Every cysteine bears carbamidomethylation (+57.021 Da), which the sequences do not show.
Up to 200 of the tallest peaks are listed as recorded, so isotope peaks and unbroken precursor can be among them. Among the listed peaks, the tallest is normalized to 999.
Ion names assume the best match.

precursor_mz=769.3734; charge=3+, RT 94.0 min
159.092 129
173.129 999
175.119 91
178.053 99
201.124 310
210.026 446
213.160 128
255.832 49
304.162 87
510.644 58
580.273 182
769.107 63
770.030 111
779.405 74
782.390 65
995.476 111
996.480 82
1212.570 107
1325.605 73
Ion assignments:
173.129  a2
175.119  y1
201.124  b2
304.162  y2
580.273  y4
779.405  y6
995.476  y8
996.480  y8 M+1
1212.570  b11
Possible identities:
* SIANAYDRYSAVSEAKFEER - 0.90
Mods: none; Chemical formula: C100H152N28O35; Monoisotopic mass: 2305.0975 Da; Intensity explained: 63%; Bond coverage: 7 of 19; Measured neutral mass: 2305.098 Da

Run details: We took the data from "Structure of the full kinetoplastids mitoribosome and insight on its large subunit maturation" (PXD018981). Organisms in this study: Leishmania tarentolae and Trypanosoma cruzi cruzi. Digestion enzyme: trypsin. Instrument: Q Exactive; fragmentation: HCD.